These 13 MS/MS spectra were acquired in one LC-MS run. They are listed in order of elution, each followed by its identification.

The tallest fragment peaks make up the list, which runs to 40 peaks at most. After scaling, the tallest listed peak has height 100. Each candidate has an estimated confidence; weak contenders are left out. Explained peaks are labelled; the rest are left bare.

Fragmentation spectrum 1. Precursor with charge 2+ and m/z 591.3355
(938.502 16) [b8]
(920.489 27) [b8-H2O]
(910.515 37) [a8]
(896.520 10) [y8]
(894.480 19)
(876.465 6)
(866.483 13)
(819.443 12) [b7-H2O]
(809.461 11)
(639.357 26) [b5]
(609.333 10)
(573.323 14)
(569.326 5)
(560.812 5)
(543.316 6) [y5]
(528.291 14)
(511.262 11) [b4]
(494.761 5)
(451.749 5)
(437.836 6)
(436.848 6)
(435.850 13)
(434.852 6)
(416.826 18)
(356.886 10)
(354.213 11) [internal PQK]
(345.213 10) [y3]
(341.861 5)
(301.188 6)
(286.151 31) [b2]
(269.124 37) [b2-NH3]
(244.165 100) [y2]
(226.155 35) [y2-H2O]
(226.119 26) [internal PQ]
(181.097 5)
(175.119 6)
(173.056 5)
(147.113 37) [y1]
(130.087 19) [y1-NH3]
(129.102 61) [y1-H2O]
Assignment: ERPQKPTTPK
Est. probability: 99%
Molecular formula: C51H88N16O16
Theoretical neutral mass: 1180.6564 Da
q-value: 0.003
Measured neutral mass: 1180.656 Da

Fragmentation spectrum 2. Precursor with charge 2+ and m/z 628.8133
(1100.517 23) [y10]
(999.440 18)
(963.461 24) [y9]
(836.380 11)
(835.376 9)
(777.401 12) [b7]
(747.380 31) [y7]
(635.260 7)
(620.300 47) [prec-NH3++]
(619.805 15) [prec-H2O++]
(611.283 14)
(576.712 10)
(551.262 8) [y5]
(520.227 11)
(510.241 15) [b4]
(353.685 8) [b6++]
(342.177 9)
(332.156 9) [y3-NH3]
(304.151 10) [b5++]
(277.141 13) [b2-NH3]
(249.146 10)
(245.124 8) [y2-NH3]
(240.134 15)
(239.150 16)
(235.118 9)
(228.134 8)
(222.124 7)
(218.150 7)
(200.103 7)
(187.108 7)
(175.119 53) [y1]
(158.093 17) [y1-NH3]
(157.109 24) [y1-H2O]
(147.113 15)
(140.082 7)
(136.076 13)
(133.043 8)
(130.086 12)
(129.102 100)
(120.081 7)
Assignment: RHSEPVAMSSR
Est. probability: 99%
Molecular formula: C50H85N19O17S
Theoretical neutral mass: 1255.6092 Da
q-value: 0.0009
Measured neutral mass: 1255.612 Da

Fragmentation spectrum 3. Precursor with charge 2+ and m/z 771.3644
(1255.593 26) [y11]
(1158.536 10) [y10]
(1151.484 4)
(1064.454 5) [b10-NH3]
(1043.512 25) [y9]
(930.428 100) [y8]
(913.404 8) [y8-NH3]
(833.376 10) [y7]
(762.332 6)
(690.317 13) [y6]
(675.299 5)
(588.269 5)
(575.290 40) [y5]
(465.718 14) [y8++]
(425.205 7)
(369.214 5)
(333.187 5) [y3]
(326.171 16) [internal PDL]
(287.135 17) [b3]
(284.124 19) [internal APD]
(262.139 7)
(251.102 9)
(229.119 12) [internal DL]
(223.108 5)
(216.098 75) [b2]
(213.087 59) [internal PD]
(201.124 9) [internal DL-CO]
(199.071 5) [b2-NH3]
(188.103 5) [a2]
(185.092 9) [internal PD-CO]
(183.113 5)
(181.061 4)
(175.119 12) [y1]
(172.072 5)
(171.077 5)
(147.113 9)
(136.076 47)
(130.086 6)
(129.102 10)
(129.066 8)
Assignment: TNAPDLPE[+14.0157]DNQASR
Est. probability: 90%
Molecular formula: C62H100N20O26
Theoretical neutral mass: 1540.7118 Da
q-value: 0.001
Measured neutral mass: 1540.714 Da

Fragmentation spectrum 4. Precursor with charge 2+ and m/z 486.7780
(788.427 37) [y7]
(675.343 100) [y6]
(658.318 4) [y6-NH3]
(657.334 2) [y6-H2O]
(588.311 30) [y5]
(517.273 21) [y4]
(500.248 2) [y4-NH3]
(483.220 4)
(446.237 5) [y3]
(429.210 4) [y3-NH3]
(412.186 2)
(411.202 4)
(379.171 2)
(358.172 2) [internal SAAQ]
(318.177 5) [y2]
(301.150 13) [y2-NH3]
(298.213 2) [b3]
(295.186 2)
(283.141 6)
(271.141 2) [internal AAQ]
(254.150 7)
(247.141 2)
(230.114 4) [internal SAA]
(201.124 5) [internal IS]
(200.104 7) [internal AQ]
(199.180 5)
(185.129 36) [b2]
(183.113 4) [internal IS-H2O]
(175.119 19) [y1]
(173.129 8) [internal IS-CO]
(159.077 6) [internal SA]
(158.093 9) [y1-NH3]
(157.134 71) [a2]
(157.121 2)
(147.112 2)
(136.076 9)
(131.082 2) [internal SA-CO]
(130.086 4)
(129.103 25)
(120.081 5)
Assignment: ALISAAQE[+14.0157]R
Est. probability: 90%
Molecular formula: C41H73N13O14
Theoretical neutral mass: 971.5400 Da
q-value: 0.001
Measured neutral mass: 971.541 Da

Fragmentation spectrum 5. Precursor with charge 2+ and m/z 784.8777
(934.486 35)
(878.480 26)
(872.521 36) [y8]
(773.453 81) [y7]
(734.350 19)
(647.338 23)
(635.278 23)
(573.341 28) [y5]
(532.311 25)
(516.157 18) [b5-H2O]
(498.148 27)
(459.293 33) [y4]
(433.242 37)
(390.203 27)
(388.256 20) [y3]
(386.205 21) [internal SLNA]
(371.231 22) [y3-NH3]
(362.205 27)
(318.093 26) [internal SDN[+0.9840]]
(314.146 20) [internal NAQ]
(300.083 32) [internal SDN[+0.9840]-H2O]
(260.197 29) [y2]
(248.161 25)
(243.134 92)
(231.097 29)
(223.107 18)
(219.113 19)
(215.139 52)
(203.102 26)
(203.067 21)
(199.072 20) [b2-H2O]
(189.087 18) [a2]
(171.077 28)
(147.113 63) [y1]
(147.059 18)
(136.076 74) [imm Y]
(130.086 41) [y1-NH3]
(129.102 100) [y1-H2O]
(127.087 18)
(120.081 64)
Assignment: ESDN[+0.9840]SYVSLNAQLK
Est. probability: 90%
Molecular formula: C66H105N17O27
Theoretical neutral mass: 1567.7366 Da
Measured neutral mass: 1567.741 Da

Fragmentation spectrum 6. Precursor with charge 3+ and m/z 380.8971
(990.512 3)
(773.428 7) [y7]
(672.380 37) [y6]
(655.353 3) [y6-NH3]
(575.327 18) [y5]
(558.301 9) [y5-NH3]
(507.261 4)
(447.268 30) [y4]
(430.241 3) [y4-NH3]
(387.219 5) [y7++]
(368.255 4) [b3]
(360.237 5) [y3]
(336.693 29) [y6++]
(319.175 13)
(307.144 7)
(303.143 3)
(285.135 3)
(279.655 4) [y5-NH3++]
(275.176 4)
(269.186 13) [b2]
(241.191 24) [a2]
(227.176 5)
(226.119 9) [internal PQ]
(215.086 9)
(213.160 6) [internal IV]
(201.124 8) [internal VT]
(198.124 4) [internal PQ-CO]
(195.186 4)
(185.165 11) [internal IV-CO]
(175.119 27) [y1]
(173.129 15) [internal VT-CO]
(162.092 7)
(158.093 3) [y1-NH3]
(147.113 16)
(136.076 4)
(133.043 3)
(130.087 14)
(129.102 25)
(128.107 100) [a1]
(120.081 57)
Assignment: [+42.0106]-IIVTPQSGKR
Est. probability: 85%
Alternative assignments: other (15%)
Molecular formula: C50H89N15O15
Theoretical neutral mass: 1139.6663 Da
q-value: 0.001
Measured neutral mass: 1139.669 Da

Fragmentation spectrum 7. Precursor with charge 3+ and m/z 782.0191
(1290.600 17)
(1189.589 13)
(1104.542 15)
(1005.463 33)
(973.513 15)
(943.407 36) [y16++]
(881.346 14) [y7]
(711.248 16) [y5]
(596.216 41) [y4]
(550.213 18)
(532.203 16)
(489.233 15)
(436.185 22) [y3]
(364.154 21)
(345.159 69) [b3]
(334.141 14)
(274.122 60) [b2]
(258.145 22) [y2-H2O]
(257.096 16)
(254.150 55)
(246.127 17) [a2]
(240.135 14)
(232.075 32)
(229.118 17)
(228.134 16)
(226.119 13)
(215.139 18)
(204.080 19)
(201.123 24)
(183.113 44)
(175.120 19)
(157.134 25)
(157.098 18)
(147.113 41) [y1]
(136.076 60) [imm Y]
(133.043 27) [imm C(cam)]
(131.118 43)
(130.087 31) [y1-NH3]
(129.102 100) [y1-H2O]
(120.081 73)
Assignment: IC[+57.0215]ALPSLRDTYGDVADC[+57.0215]C[+57.0215]EK selected as M+1
Est. probability: 90%
Molecular formula: C96H155N27O35S3
Theoretical neutral mass: 2342.0341 Da
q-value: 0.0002
Measured neutral mass: 2343.035 Da (M+1 peak)

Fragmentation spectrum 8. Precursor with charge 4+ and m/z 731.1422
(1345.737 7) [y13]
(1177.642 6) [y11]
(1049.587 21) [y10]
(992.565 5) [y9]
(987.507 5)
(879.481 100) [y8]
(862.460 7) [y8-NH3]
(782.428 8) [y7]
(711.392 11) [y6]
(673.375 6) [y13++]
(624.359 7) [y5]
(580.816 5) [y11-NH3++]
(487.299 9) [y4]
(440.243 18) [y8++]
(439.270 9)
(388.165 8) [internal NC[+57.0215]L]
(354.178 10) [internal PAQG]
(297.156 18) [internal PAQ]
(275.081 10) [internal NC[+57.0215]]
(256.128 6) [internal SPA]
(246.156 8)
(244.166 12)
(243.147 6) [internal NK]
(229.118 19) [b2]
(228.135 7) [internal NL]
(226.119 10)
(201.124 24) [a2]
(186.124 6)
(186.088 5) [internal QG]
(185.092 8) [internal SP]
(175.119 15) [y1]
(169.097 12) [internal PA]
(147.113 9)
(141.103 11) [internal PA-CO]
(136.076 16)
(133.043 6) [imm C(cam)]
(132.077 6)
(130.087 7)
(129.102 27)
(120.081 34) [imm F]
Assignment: VENC[+57.0215]LVNKVNLGFSPAQGLPASHAQLR selected as M+2
Est. probability: 85%
Alternative assignments: other (15%)
Molecular formula: C127H207N39O38S
Theoretical neutral mass: 2918.5185 Da
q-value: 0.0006
Measured neutral mass: 2920.540 Da (M+2 peak)

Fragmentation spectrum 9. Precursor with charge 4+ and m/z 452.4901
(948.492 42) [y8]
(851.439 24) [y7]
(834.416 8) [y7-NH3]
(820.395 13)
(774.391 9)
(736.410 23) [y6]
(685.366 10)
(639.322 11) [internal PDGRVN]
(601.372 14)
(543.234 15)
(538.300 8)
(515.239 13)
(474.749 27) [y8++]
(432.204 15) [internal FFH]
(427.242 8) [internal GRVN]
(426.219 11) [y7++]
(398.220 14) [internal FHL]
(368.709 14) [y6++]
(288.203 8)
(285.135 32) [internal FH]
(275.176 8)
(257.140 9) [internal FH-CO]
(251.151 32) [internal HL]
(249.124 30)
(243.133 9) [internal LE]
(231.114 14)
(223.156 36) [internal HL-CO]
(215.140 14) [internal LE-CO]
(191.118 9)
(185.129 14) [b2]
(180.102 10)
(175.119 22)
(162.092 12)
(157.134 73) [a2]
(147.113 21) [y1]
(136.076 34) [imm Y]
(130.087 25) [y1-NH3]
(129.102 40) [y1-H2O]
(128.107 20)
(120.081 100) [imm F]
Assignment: ALEFFHLPDGRVNYK selected as M+1
Est. probability: 90%
Molecular formula: C85H124N22O22
Theoretical neutral mass: 1804.9261 Da
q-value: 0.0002
Measured neutral mass: 1805.931 Da (M+1 peak)

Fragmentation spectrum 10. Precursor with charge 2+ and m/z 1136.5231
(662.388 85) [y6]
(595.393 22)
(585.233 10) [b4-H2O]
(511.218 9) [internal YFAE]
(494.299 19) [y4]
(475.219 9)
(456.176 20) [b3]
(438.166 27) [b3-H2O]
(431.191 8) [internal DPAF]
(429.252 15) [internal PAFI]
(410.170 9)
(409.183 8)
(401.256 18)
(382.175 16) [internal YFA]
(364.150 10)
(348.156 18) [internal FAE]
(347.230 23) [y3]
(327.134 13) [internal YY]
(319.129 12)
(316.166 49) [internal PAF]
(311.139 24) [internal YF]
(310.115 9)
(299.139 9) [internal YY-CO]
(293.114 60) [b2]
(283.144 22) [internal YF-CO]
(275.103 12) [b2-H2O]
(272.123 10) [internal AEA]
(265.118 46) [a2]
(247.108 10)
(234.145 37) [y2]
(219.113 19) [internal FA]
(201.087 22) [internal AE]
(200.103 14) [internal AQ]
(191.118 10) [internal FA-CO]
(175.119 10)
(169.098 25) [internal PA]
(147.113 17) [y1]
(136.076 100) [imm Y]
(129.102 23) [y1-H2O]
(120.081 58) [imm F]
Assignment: EYYFAEAQAADFSDPAFISK selected as M+2
Est. probability: 90%
Molecular formula: C106H144N22O34
Theoretical neutral mass: 2269.0215 Da
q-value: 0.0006
Measured neutral mass: 2271.032 Da (M+2 peak)

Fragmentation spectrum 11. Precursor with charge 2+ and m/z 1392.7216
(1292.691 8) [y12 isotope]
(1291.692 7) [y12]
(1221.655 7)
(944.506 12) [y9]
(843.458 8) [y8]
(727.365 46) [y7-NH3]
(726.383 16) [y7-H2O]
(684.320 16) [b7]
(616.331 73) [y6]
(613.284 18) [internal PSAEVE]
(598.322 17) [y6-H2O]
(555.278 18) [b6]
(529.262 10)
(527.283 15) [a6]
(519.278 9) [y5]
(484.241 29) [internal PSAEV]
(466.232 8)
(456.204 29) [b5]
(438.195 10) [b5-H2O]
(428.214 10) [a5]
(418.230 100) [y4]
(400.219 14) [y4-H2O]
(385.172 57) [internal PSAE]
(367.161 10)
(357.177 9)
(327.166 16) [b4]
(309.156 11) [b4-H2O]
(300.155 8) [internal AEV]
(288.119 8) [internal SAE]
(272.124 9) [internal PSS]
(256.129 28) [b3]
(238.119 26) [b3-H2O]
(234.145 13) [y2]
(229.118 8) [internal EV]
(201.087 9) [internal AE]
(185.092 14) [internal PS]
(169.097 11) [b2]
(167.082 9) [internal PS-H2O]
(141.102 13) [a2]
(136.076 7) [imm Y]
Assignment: APSAEVEMTSYVLLAYLTVQPTPSSK selected as M+2
Est. probability: 99%
Molecular formula: C125H200N28O41S
Theoretical neutral mass: 2781.4146 Da
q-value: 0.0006
Measured neutral mass: 2783.429 Da (M+2 peak)

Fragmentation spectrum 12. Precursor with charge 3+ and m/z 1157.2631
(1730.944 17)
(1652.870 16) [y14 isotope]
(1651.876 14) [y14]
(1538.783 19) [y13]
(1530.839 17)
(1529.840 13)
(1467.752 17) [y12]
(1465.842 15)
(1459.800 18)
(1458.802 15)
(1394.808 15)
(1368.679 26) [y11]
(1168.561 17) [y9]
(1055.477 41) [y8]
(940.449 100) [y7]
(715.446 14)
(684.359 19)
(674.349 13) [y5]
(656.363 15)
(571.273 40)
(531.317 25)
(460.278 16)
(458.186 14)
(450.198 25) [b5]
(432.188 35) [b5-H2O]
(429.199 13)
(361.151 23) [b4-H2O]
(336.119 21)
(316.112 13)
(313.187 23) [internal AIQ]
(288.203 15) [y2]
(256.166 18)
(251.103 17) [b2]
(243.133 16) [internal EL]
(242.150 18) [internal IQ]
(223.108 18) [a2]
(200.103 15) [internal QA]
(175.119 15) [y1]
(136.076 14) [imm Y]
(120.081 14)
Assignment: SYAGAIQAAGGTDINEALLLAVSLLDHEQEELR selected as M+2
Est. probability: 85%
Alternative assignments: other (15%)
Molecular formula: C150H243N41O53
Theoretical neutral mass: 3466.7580 Da
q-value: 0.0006
Measured neutral mass: 3468.767 Da (M+2 peak)

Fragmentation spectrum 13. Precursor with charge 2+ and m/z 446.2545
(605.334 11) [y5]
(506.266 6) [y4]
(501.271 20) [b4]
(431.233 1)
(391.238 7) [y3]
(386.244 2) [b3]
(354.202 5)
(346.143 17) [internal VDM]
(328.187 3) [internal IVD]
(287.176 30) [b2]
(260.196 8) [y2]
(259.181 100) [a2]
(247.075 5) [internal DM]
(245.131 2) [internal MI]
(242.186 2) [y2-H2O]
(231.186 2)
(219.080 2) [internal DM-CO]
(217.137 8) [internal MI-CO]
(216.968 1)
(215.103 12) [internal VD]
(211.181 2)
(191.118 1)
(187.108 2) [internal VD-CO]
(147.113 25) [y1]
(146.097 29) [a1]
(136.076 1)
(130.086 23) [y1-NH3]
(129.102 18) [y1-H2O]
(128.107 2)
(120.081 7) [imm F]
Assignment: [+26.0157]-FIVDMIK
Est. probability: 85%
Alternative assignments: other (15%)
Theoretical neutral mass: 890.4936 Da
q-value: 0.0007
Measured neutral mass: 890.494 Da

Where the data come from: Proteins were cut into peptides with trypsin. Instrument: Q Exactive (fragmentation by HCD).